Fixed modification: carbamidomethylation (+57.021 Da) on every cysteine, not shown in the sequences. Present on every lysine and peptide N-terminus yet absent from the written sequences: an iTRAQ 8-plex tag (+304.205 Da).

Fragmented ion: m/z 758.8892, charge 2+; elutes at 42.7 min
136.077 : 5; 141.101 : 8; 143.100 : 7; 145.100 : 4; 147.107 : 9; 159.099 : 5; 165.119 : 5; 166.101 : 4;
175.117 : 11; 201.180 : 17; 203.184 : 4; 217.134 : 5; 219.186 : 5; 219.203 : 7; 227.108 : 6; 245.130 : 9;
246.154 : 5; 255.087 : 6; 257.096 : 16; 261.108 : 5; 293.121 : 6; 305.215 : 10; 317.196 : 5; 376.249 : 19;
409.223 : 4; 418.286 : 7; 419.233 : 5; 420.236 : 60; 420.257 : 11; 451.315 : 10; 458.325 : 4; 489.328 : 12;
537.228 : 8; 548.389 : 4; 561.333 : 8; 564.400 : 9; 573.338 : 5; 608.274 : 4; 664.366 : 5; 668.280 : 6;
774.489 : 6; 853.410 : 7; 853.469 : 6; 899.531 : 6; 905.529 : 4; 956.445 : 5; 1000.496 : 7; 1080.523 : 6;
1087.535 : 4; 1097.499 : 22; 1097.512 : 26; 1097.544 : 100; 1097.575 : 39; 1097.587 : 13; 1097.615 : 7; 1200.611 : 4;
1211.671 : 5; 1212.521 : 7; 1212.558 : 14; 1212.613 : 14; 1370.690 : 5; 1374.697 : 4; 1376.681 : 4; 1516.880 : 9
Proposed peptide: DPFYEMLAAR
Conf.: confident
Molecular formula: C62[13C]7H105N16[15N]O19S
Matched intensity: 32%
Cleavages seen: 6 of 9
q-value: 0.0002
Peak labels: [(136.08, "imm. Y"), (175.12, "y1"), (246.15, "y2"), (317.20, "y3"), (420.24, "b1"), (664.37, "b3"), (853.41, "y7"), (1000.50, "y8"), (1080.52, "y9-17"), (1097.54, "y9"), (1200.61, "b7")]

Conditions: Source organism: Felis catus. Sample details: time: 7 days post-infection. The protease used was trypsin. MS used: TripleTOF 5600.